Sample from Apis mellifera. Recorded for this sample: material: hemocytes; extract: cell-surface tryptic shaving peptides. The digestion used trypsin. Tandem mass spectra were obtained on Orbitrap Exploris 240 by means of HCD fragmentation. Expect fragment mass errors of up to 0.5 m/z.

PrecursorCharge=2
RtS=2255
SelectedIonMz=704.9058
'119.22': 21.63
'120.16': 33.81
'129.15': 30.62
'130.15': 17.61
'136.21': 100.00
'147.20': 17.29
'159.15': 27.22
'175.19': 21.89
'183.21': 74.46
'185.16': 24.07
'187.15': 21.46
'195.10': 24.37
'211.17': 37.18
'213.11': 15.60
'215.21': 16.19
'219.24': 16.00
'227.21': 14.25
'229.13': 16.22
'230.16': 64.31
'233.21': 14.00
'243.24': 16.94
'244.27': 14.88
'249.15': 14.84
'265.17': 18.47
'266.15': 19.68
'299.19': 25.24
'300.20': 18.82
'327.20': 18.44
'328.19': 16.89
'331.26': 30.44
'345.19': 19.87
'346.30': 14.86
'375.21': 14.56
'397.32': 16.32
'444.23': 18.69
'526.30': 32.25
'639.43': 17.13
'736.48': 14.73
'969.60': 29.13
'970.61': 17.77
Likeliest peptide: TQPIPSVLEIPSK (confidence 0.95)
Elemental formula: C64H109N15O20
Backbone bonds with an ion: 6 of 12
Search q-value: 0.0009
Protein's organism: Apis mellifera
Observed mass: 1407.797 Da
Specificity: one end was not made by the enzyme
Assignments: 129.15: y(1)-H2O; 147.20: y(1); 213.11: b(2)-NH3; 230.16: b(2); 299.19: a(3); 327.20: b(3); 331.26: y(3); 444.23: y(4); 969.60: y(9); 970.61: y(9) isotope